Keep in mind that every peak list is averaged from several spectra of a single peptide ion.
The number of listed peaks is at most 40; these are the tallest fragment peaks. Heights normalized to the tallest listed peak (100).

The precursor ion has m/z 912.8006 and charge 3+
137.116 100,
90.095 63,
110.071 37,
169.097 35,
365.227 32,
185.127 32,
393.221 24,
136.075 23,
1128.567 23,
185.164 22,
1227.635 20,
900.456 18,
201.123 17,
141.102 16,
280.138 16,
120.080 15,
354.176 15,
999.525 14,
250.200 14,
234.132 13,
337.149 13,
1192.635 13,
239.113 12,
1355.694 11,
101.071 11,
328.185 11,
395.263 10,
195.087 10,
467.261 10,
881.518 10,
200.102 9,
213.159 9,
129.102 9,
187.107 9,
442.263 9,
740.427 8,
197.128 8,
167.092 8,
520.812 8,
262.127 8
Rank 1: LK[Carboxymethyl]DLPAITLDGHQVEVC[Carboxymethyl]ANIGTVR[Carboxymethyl]
Conf.: 60%
Peak labels: {"101.071": "Q immonium", "110.071": "H immonium"}

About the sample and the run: The sample comes from Escherichia coli. Precursors were fragmented using HCD.